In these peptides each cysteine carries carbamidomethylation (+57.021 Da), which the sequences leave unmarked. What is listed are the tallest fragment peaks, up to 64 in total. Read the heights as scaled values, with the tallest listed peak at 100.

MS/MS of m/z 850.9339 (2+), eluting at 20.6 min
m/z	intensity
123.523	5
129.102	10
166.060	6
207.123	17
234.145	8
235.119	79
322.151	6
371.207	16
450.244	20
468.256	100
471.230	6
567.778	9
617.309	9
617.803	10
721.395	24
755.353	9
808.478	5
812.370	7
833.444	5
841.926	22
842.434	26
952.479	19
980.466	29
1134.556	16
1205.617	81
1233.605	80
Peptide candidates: {"EANRHFGPAPGVPHSK": "99%"}
Modified residues: none
Calculated mass: 1699.8543 Da
Error: -0.6 ppm
Share of listed intensity explained: 95%
Bond coverage: 8 of 15
Protein match: Large ribosomal subunit protein uL15/eL18 domain-containing protein (DPMN_035853, A0A9D4MBF6)
Position in protein: 147-162
Protein's organism: Dreissena polymorpha
Residues the ladder does not order: E1-R4, H5-F6, P8-A9, P10-G11, S15-K16
Assignments: {"129.102": "y1-H2O", "207.123": "PH-CO internal", "234.145": "y2", "235.119": "PH internal", "322.151": "PHS internal", "371.207": "y3", "450.244": "y4-H2O", "468.256": "y4", "471.230": "b4", "567.778": "b11²⁺", "617.309": "b12²⁺", "721.395": "y7", "755.353": "b6", "812.370": "b7", "841.926": "p-H2O²⁺", "842.434": "p-NH3²⁺", "952.479": "a9", "980.466": "b9", "1134.556": "b11", "1205.617": "a12", "1233.605": "b12"}

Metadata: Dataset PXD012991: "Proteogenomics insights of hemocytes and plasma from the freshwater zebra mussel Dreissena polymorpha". The sample derives from Dreissena polymorpha. Cleavage enzyme: trypsin. MS instrument: Q Exactive.